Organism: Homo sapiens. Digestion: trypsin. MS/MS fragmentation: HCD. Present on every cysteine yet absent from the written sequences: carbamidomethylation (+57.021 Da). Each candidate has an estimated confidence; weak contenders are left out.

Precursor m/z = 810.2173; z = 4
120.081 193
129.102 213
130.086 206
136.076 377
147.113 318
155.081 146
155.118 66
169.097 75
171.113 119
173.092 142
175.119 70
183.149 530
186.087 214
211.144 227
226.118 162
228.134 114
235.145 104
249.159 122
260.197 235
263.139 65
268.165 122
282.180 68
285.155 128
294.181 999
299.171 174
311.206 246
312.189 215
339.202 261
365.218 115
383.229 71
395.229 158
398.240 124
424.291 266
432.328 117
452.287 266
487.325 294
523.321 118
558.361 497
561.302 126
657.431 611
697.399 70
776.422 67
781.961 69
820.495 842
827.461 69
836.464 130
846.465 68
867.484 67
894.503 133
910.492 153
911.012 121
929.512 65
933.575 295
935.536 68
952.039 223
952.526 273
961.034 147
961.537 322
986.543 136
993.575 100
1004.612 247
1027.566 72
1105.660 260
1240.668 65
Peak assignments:
- 129.102: y1-H2O
- 130.086: y1-NH3
- 136.076: Imm-Y
- 147.113: y1
- 155.081: GP internal
- 169.097: PA internal
- 171.113: b2
- 173.092: AT internal
- 183.149: PL-CO internal
- 186.087: AN internal
- 211.144: PL internal
- 226.118: GPA internal
- 228.134: NL internal
- 235.145: YV-CO internal
- 260.197: y2
- 263.139: YV internal
- 268.165: b3
- 282.180: PAL internal
- 285.155: VAN internal
- 294.181: TPL-H2O internal
- 299.171: ANL internal
- 311.206: a4
- 312.189: TPL internal
- 339.202: b4
- 383.229: PLTA internal
- 398.240: VANL internal
- 424.291: a5
- 452.287: b5
- 487.325: y4
- 523.321: b6
- 558.361: y5
- 657.431: y6
- 820.495: y7
- 894.503: b10
- 929.512: y26+++
- 933.575: y8
- 993.575: b11
- 1004.612: y9
- 1105.660: y10
Candidate: LGPALATGNVVVMK(carb)VAEQTPLTALYVANLIK
Assignment confidence: 90%
Molecular formula: C147H249N37O42S; Intensity explained: 76%; Observed mass: 3236.840 Da; Order taken from the database: L1-G2, T7-V10, V12-L21, N28-L29